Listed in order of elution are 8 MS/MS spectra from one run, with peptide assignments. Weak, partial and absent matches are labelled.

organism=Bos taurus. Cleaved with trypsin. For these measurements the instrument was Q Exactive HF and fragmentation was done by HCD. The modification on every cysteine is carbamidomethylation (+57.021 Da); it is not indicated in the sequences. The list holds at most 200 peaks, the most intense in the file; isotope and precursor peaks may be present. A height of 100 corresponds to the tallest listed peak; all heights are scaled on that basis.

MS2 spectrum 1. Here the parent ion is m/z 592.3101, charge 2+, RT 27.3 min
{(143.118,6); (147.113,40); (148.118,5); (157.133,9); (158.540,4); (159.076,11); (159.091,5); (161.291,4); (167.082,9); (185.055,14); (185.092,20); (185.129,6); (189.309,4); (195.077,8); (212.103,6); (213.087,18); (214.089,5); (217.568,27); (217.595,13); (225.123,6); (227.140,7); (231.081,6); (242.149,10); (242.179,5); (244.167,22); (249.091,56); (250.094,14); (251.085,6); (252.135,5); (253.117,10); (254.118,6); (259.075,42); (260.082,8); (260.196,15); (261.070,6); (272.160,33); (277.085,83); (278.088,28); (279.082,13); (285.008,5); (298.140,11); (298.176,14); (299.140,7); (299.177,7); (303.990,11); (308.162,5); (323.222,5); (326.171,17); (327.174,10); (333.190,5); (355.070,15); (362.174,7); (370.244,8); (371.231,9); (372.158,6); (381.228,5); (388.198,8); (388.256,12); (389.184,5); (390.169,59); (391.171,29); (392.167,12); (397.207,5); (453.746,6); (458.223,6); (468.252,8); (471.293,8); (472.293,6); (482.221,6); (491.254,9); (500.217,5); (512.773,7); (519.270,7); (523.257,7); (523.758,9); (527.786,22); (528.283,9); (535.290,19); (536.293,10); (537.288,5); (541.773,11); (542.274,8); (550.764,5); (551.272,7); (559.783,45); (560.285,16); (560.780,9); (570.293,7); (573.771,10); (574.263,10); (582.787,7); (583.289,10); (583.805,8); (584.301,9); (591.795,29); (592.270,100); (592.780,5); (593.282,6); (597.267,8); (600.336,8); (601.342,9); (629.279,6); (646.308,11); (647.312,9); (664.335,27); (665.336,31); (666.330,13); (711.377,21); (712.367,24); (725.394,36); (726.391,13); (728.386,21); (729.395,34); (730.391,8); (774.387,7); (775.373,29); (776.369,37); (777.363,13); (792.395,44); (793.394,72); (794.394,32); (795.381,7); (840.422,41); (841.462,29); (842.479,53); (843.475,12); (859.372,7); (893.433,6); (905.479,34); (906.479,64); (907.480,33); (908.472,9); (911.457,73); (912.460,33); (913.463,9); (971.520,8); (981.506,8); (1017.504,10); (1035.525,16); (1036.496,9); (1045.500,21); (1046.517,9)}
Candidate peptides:
  TGIADGSLSHPK picked at isotope +1, confident
Modifications: none
Bond coverage: 8 of 11
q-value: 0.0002
Precursor neutral mass: 1182.606 Da (M+1 peak)
Matched peaks:
ion	m/z
y1	147.113
y1 M+1	148.118
b2	159.076
y2-NH3	227.140
y2	244.167
b3	272.160
y6-NH3++	326.171
y3	381.228
b5	458.223
y4	468.252
y10++	512.773
precursor-NH3++	583.289
y7	725.394
y8	840.422
y9-H2O	893.433
y9	911.457
y9 M+1	912.460
y9 M+2	913.463
b11	1036.496

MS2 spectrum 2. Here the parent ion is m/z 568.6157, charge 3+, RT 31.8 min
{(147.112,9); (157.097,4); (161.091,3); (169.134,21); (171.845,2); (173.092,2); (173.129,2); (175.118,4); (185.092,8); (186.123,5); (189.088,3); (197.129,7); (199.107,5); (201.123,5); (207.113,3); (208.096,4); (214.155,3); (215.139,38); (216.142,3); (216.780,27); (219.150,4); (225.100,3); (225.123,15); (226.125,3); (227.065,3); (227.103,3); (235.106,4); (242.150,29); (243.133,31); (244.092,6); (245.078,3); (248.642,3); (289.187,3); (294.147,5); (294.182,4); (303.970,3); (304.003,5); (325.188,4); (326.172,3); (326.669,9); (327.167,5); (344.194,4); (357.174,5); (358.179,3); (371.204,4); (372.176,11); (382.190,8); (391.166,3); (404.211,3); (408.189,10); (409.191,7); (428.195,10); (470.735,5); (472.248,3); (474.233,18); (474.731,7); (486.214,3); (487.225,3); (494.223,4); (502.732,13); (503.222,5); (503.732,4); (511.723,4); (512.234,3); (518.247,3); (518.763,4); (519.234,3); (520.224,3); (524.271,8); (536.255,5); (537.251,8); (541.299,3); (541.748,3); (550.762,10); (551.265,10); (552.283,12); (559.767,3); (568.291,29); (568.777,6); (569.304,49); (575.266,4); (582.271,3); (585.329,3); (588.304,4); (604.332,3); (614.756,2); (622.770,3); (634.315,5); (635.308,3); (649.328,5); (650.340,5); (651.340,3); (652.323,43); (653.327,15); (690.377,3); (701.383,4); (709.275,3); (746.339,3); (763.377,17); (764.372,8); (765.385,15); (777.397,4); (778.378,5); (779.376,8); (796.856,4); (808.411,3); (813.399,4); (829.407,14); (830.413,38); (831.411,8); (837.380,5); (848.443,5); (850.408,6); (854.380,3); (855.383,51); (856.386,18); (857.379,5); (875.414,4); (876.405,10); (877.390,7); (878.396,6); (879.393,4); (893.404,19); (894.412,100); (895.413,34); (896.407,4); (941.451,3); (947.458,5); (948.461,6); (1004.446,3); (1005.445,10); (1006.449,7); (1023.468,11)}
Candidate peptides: none found
Precursor neutral mass: 1702.825 Da

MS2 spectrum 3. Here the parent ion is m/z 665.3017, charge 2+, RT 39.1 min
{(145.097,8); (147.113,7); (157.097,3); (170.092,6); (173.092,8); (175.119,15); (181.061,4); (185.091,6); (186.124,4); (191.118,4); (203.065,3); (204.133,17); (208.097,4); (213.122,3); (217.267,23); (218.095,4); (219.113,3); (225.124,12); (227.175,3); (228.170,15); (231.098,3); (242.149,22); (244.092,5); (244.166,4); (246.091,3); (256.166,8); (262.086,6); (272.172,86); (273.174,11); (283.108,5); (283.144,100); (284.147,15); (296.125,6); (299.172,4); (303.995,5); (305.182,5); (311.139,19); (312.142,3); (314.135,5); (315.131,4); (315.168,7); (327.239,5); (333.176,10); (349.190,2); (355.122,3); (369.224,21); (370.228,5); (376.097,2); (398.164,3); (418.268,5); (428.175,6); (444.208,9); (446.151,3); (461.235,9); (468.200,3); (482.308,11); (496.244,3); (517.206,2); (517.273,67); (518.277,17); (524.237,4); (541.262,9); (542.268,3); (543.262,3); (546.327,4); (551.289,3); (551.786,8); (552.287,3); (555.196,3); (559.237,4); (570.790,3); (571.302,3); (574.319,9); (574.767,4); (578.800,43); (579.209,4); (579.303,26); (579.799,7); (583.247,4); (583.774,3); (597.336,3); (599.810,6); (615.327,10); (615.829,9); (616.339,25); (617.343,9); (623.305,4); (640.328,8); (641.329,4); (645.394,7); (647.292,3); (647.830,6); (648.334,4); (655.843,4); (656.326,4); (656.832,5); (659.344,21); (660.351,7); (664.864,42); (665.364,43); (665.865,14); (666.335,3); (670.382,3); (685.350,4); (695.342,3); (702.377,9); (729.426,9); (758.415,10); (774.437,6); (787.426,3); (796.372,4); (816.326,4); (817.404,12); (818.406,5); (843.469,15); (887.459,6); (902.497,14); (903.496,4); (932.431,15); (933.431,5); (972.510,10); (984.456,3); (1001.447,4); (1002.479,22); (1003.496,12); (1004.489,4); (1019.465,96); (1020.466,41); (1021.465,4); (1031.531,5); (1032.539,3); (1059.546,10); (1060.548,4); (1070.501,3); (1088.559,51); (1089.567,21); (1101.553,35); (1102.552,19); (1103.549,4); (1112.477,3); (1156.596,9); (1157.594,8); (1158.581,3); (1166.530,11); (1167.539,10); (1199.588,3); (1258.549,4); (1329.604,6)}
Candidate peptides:
  YFSDN(+0.98)QLQEGK, confident
Modifications: deamidation on N5
Bond coverage: 10 of 10
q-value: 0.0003
Precursor neutral mass: 1328.589 Da
Matched peaks:
ion	m/z
y1	147.113
y2-H2O	186.124
y2	204.133
a2	283.144
a2 M+1	284.147
b2	311.139
b2 M+1	312.142
QEG internal	315.131
y3-H2O	315.168
y3	333.176
y4-NH3	444.208
SDN(+0.98)Q internal	446.151
y4	461.235
y5	574.319
y10-H2O++	574.767
y10++	583.774
y6-NH3	685.350
y6	702.377
y7	817.404
y7 M+1	818.406
y8	932.431
y8 M+1	933.431
y9-H2O	1001.447
y9	1019.465
y9 M+1	1020.466
y9 M+2	1021.465
y10	1166.530
y10 M+1	1167.539

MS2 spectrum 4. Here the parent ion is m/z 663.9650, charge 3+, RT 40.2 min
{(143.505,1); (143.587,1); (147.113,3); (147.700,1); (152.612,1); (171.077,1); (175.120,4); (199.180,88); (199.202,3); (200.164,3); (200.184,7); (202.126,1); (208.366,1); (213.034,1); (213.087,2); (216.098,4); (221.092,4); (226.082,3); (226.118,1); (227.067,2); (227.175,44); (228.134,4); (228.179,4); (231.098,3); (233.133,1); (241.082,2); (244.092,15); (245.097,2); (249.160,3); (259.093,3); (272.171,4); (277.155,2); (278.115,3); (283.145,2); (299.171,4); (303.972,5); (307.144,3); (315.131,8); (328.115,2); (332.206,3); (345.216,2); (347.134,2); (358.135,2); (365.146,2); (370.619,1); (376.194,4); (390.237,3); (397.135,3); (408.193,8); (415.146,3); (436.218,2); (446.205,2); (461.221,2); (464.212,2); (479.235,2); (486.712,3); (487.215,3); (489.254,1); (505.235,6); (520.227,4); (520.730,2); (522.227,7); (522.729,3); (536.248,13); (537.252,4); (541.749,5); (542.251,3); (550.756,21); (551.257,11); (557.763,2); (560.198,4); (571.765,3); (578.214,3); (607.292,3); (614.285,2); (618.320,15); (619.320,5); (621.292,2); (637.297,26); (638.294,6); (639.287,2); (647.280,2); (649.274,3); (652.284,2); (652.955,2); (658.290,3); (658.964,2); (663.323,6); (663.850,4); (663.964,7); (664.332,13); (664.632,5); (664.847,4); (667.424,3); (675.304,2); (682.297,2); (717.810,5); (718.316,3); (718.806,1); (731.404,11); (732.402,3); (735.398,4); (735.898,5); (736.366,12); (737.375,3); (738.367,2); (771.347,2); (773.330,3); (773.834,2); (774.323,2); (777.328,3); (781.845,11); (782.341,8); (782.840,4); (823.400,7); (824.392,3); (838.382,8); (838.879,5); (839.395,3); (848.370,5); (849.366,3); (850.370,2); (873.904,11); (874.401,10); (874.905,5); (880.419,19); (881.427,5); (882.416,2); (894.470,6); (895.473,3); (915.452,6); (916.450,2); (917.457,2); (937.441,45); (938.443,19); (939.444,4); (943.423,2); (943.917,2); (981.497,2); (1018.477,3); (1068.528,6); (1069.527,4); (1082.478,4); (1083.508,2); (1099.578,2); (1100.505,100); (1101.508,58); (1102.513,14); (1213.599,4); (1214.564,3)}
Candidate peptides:
  NEAIQAAHDAVAQEGQCR with a sodium ion in place of a proton (+21.982 Da) (unlocalised), fairly confident
Precursor neutral mass: 1988.873 Da
Matched peaks:
ion	m/z
y1	175.120
a2	216.098
b2-H2O	226.082
b2-NH3	227.067
b2	244.092
b2 M+1	245.097
b3	315.131
b9++	486.712
b9++ M+1	487.215
y4	520.227
b10++	522.227
b10++ M+1	522.729
b11++	571.765
b12++	607.292
y5	649.274
precursor-NH3+++	658.290
precursor+++	663.964
y12++	682.297
y13++	717.810
y13++ M+1	718.316
y14-NH3++	773.330
y14-NH3++ M+1	773.834
y6	777.328
y14++	781.845
y14++ M+1	782.341
y14++ M+2	782.840
y15++	838.382
y15++ M+1	838.879
y7	848.370
y7 M+1	849.366
y7 M+2	850.370
y16++	873.904
y16++ M+1	874.401
y16++ M+2	874.905
y9	1018.477

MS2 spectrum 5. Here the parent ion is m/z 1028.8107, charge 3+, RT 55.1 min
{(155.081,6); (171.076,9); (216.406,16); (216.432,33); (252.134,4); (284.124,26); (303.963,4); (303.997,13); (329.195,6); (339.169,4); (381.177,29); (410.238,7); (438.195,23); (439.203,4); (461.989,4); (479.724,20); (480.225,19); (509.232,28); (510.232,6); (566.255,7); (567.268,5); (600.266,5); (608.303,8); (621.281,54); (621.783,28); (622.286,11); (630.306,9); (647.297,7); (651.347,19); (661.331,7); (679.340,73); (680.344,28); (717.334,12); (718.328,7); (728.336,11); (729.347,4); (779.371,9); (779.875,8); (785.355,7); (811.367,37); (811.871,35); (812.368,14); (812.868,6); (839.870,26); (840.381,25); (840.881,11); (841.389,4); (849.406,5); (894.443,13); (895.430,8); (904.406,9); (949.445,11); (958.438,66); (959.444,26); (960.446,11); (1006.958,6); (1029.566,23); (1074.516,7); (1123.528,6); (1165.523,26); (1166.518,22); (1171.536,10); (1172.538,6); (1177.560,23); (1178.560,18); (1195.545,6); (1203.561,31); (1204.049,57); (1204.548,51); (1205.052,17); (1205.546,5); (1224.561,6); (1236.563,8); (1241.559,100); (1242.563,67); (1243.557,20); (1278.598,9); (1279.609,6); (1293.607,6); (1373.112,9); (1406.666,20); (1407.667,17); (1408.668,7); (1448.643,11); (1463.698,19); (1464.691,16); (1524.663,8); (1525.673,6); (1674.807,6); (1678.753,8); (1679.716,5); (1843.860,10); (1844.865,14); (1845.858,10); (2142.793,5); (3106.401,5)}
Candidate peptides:
  GLP(+15.99)GPP(+15.99)GAP(+15.99)GPQGFQGPPGEPGEP(+15.99)GASGPM(+15.99)GPR, doubtful
Precursor neutral mass: 3083.410 Da
Matched peaks:
ion	m/z
GP internal	155.081
P(+15.99)G internal	171.076
GPP internal	252.134
PGE internal	284.124
y3	329.195
PP(+15.99)GA internal	339.169
P(+15.99)GPP(+15.99) internal	381.177
P(+15.99)GPP(+15.99)G internal	438.195
y10++	479.724
y10++ M+1	480.225
P(+15.99)GPP(+15.99)GA internal	509.232
P(+15.99)GPP(+15.99)GA internal M+1	510.232
b7	608.303
y13++	621.281
y13++ M+1	621.783
y13++ M+2	622.286
y6	630.306
a8	651.347
b8-H2O	661.331
b8	679.340
b8 M+1	680.344
y7	717.334
y17-CH4SO++	779.371
y17-CH4SO++ M+1	779.875
y17++	811.367
y17++ M+1	811.871
y17++ M+2	812.368
y17++ M+3	812.868
y18++	839.870
b10	849.406
y10-CH4SO	894.443
y10	958.438
y10 M+1	959.444
y10 M+2	960.446
b12	1074.516
y25-CH4SO++	1171.536
y13-CH4SO	1177.560
y13-CH4SO M+1	1178.560
y25++	1203.561
y13	1241.559
y13 M+1	1242.563
y13 M+2	1243.557
b14	1278.598
b14 M+1	1279.609
b15	1406.666
b15 M+1	1407.667
b15 M+2	1408.668
y31-H2O++	1448.643
b16	1463.698
b16 M+1	1464.691
y16	1524.663
y16 M+1	1525.673
y18	1678.753
b20	1843.860
b20 M+1	1844.865
b20 M+2	1845.858

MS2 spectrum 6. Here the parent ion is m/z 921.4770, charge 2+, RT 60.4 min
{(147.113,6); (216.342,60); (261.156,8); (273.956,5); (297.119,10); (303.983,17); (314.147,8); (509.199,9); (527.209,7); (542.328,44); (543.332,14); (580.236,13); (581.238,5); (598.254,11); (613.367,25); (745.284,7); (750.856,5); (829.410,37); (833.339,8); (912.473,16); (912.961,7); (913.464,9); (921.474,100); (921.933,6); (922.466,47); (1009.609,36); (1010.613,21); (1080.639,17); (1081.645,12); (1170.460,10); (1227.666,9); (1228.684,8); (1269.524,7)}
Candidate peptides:
  QGQETAM(+15.99)APSLVAPALNK, fairly confident
Modifications: oxidation on M7
Bond coverage: 8 of 17
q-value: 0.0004
Precursor neutral mass: 1840.939 Da
Matched peaks:
ion	m/z
y1	147.113
y2	261.156
b3-NH3	297.119
b3	314.147
b5-NH3	527.209
y5	542.328
y5 M+1	543.332
b6-NH3	598.254
y6	613.367
b7-NH3	745.284
b8	833.339
precursor-H2O++	912.473
precursor-NH3++	912.961
precursor-NH3++ M+1	913.464
precursor++	921.474
y10	1009.609
y10 M+1	1010.613
y11	1080.639
y11 M+1	1081.645
y12	1227.666

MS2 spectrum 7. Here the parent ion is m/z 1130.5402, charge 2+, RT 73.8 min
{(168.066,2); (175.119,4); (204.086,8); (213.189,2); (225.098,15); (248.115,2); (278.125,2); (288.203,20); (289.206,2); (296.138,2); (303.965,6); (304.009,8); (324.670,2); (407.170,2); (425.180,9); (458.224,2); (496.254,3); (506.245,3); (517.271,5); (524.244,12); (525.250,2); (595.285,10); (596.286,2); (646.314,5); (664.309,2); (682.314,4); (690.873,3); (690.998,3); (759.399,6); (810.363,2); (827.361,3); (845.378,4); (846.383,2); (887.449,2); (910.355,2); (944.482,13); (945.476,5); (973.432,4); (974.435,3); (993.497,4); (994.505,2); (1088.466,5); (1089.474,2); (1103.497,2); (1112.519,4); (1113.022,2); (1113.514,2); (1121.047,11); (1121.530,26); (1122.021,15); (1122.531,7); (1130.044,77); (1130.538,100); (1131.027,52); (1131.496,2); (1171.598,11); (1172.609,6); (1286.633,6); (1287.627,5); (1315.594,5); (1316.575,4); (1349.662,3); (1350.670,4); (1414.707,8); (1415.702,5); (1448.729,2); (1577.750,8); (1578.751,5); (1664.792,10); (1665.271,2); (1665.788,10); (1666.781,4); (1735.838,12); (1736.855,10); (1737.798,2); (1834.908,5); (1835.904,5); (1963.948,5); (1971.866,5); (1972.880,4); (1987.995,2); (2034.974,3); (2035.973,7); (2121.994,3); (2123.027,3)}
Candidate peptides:
  HSAEVASYQDNIGQLENDLR picked at isotope +1, confident
Modifications: none
Bond coverage: 17 of 19
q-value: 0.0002
Precursor neutral mass: 2259.066 Da (M+1 peak)
Matched peaks:
ion	m/z
y1	175.119
b2	225.098
b3-H2O	278.125
y2	288.203
y2 M+1	289.206
b3	296.138
b4-H2O	407.170
b4	425.180
a5	496.254
b5-H2O	506.245
y4	517.271
b5	524.244
b5 M+1	525.250
b6	595.285
b6 M+1	596.286
y5	646.314
b7-H2O	664.309
b7	682.314
y6	759.399
b8-H2O	827.361
b8	845.378
b8 M+1	846.383
y7	887.449
y8	944.482
b9	973.432
b9 M+1	974.435
b10	1088.466
b10 M+1	1089.474
precursor-H2O++	1121.047
precursor-NH3++	1121.530
y10	1171.598
y10 M+1	1172.609
y11	1286.633
y11 M+1	1287.627
b12	1315.594
y12	1414.707
y12 M+1	1415.702
y13	1577.750
y13 M+1	1578.751
y14	1664.792
y14 M+1	1665.788
y14 M+2	1666.781
y15	1735.838
y15 M+1	1736.855
y16	1834.908
y16 M+1	1835.904
y17	1963.948
b18	1971.866
b18 M+1	1972.880
y18	2034.974
y18 M+1	2035.973
y19	2121.994

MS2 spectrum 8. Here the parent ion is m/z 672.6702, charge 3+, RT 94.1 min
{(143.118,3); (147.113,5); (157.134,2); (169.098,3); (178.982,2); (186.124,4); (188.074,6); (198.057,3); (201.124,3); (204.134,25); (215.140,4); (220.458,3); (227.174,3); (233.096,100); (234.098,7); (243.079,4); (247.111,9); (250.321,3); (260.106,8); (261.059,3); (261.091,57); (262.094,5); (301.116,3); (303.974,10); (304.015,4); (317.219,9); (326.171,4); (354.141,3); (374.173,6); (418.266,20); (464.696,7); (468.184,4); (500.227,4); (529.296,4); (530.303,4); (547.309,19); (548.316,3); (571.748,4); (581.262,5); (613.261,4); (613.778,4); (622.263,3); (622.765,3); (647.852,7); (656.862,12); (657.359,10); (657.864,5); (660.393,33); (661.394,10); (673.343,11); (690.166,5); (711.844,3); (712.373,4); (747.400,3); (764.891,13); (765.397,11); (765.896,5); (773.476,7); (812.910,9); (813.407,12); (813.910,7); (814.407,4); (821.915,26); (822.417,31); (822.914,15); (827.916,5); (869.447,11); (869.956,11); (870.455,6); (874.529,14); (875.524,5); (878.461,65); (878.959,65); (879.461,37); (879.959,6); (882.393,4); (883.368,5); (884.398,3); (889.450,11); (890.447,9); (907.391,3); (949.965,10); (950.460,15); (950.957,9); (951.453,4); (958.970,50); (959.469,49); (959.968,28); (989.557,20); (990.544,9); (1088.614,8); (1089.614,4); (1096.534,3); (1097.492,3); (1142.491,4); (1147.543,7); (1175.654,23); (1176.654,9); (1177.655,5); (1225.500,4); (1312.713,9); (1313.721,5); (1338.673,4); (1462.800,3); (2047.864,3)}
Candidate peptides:
  VCIN(+0.98)SEHSVDTLLETLGK, doubtful
Precursor neutral mass: 2014.989 Da
Matched peaks:
ion	m/z
y1	147.113
y2-H2O	186.124
y4-NH3++	201.124
y2	204.134
TL internal	215.140
LL internal	227.174
b2	260.106
y3	317.219
SEH internal	354.141
y4	418.266
b8++	464.696
y5-H2O	529.296
y5	547.309
y5 M+1	548.316
b10++	571.748
b11-H2O++	613.261
b11++	622.263
b11++ M+1	622.765
y12-H2O++	647.852
y12++	656.862
y12++ M+1	657.359
y12++ M+2	657.864
y6	660.393
y6 M+1	661.394
y13-H2O++	712.373
y14++	764.891
y14++ M+1	765.397
y14++ M+2	765.896
y7	773.476
y15-H2O++	813.407
y15-H2O++ M+1	813.910
y15-H2O++ M+2	814.407
y15++	822.417
y15++ M+1	822.914
y8	874.529
y8 M+1	875.524
y17-H2O++	949.965
y17-NH3++	950.460
y17-NH3++ M+1	950.957
y17-NH3++ M+2	951.453
y17++	958.970
y17++ M+1	959.469
y17++ M+2	959.968
y9	989.557
y10	1088.614
y10 M+1	1089.614
b10	1142.491
y11	1175.654
y11 M+1	1176.654
y11 M+2	1177.655
b11-H2O	1225.500
y12	1312.713
y12 M+1	1313.721